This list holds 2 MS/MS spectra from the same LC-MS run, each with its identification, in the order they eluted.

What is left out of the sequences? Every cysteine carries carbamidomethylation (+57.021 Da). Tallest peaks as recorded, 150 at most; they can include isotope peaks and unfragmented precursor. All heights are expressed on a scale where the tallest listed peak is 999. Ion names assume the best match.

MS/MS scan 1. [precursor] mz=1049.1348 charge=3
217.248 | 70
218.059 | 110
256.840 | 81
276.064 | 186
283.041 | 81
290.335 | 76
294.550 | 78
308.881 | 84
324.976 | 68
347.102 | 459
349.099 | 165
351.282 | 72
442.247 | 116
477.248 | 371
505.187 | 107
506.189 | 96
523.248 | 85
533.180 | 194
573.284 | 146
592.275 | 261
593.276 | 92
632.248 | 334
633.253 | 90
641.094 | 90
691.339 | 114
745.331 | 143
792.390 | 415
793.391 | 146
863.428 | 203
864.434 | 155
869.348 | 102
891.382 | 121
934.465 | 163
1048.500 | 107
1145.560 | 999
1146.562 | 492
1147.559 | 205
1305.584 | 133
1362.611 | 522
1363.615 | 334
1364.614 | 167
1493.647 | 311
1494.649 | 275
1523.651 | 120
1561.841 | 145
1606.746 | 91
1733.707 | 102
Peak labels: 477.248 = y4; 592.275 = y5; 691.339 = y6; 792.390 = y7; 863.428 = y8; 934.465 = y9; 1145.560 = y11; 573.284 = y11(2+); 1305.584 = y12; 1362.611 = y13; 1493.647 = y14; 1606.746 = y15; 276.064 = b2; 347.102 = b3; 533.180 = b4; 632.248 = b5; 745.331 = b6; 505.187 = a4; 218.059 = int GC; 349.099 = int MGC; 506.189 = a4+i; 593.276 = y5+i; 633.253 = b5+i; 793.391 = y7+i; 864.434 = y8+i; 1146.562 = y11+i; 1147.559 = y11+2i; 1363.615 = y13+i; 1364.614 = y13+2i; 1494.649 = y14+i
Leading candidate: CDAWVINSM[+15.9949]TESGAIMGCPNAATVDGCLK at M+1
Posterior probability: 0.85
Runners-up: other 0.15
Mods: oxidation on M9

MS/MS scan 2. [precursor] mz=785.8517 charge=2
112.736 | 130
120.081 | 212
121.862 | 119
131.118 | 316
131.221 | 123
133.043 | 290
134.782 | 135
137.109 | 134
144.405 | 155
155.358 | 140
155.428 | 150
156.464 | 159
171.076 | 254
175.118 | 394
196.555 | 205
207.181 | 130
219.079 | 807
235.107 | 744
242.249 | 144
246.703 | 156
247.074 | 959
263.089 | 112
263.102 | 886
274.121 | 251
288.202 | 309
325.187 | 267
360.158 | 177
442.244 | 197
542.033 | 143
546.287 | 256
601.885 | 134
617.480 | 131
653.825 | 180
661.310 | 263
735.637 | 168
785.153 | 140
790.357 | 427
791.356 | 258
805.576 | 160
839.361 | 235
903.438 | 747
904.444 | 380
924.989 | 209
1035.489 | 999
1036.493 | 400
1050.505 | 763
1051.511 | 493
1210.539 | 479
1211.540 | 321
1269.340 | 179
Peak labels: 175.118 = y1; 288.202 = y2; 546.287 = y4; 661.310 = y5; 790.357 = y6; 903.438 = y7; 1050.505 = y8; 1210.539 = y9; 247.074 = b2; 360.158 = b3; 219.079 = a2; 274.121 = int LC; 120.081 = immonium F; 133.043 = immonium C(cam); 791.356 = y6+i; 904.444 = y7+i; 1051.511 = y8+i; 1211.540 = y9+i
Leading candidate: DMLCFIEDEEIR at M+1
Posterior probability: 0.99
Mods: only the fixed ones

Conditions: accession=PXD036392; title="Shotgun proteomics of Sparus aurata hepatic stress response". Biological source: Sparus aurata. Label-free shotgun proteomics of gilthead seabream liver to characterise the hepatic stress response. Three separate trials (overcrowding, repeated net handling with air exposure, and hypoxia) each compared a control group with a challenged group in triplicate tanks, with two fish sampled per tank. Sample conditions: material: liver; trial: net handling; time: 45 days. Digestion: trypsin. Measured on Q Exactive.